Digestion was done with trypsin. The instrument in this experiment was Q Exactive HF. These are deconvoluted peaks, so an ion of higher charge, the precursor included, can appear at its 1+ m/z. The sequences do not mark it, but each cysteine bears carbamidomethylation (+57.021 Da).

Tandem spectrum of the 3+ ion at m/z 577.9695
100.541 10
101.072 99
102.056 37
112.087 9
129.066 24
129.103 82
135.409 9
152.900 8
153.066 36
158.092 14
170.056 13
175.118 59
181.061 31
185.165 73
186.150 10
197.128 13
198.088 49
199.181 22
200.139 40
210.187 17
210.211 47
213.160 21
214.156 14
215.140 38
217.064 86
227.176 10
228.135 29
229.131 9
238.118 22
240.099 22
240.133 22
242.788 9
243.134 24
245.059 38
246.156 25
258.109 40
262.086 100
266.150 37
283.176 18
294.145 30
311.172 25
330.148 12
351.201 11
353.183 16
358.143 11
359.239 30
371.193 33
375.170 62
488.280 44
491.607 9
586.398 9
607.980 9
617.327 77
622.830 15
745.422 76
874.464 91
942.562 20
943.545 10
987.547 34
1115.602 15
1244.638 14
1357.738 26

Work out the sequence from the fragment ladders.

The uncharged mass of the precursor at m/z 577.9695 (3+) is 1730.887 Da.

y-ion ladder, read starting at the C-terminus, from H2O plus a proton (19.018):
y1 175.118: +156.100 = R
y2 246.156: +71.038 = A
y3 359.239: +113.083 = L/I
y4 488.280: +129.041 = E
y5 617.327: +129.047 = E
y6 745.422: +128.095 = K
y7 874.464: +129.042 = E
y8 987.547: +113.083 = L/I
y9 1115.602: +128.055 = Q
y11 1357.738: +242.136 = a gap that fits E + L/I, or K + N (order open)
How far from the last y ion to MH+? 374.16 = an unassigned stretch

Reading the b ions from the N-terminus, with a proton (1.007) as the start:
b2 262.086: +261.079 = a gap that fits C(+57.02) + T, or M(+15.99) + N (order open)
b3 375.170: +113.084 = L/I
b(n) 1244.638: +869.468 = an unassigned stretch

From these steps alone: [261.079 Da]L[242.136 Da]QLEKEELAR. I and L are not distinguished.

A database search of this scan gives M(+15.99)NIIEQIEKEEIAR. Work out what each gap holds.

Gap 261.079 -> M(+15.99)N (261.078)
Gap 242.136 -> IE (242.127)
The whole peptide comes to 1730.887 Da, against 1730.887 measured.

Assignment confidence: very high, 99%
Ion assignments: imm(Q) 101.072, imm(E) 102.056, imm(R-NH3) 112.087, y1-NH3 158.092, y1 175.118, b2-CH4SO 198.088, y2-NH3 229.131, b2-NH3 245.059, y2 246.156, b2 262.086, b3-CH4SO 311.172, int IEQ-H2O 353.183, b3-NH3 358.143, y3 359.239, int IEQ 371.193, b3 375.170, y4 488.280, y5 617.327, y10++ 622.830, y6 745.422, y7 874.464, y8 987.547, y9 1115.602, b10 1244.638, y11 1357.738